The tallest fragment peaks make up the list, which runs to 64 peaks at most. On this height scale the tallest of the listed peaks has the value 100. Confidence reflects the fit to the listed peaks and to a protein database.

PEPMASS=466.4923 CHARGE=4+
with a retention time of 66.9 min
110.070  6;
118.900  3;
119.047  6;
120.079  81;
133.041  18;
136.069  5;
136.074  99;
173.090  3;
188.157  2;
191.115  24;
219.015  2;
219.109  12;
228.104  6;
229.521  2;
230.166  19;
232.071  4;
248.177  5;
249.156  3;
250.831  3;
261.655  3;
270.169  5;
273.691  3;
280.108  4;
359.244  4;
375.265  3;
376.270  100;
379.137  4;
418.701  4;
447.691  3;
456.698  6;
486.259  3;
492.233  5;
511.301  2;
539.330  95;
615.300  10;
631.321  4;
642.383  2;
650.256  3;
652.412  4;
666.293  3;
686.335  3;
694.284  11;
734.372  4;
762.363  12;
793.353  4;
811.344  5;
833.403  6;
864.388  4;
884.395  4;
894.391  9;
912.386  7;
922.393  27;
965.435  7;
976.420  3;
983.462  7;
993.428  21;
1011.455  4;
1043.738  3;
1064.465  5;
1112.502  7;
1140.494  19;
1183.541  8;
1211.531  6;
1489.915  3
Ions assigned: 376.27: y1 +K(+229.16); 539.33: y2 +Y; 270.17: y2 2+; 652.41: y3 +L; 219.11: b2 +FA; 379.14: b3 +C(+57.02); 811.34: b6 +FER; 912.39: b7 +T; 456.70: b7 2+; 1011.46: b8 +V; 1140.49: b9 +E; 1211.53: b10 +A; 359.24: y1-NH3; 261.66: y2-NH3 2+; 447.69: b7-H2O 2+; 191.12: a2; 884.40: a7; 983.46: a8; 1112.50: a9; 1183.54: a10; 232.07: int AC(+57.02); 486.26: int ERTV; 120.08: imm(F); 133.04: imm(C(cam)); 136.07: imm(Y); 230.17: tag ion
Putative IDs:
1. FAC(+57.02)FERTVEALYK(+229.16) (99%)
Calculated mass: 1861.9599 Da | Intensity explained: 72% | Backbone bonds with an ion: 9 of 12 | Protein: Solute carrier family 25 member 3 (Slc25a3, Q8VEM8) | Location: 230-242 | Organism: Mus musculus | Precursor neutral mass: 1861.940 Da

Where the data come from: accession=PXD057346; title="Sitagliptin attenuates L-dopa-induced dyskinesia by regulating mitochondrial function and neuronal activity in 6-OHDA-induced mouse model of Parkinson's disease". Origin (species): Mus musculus. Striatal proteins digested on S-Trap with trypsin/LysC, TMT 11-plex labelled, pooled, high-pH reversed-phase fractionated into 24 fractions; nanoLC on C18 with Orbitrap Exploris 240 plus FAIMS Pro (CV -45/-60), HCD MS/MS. Sample details: run type: fraction series; material: striatum; mixed conditions: vehicle + L-dopa and sitagliptin + L-dopa; fraction: fraction 05. Cleavage enzyme: trypsin. The measurements used Orbitrap Exploris 240 as the mass spectrometer and HCD for fragmentation.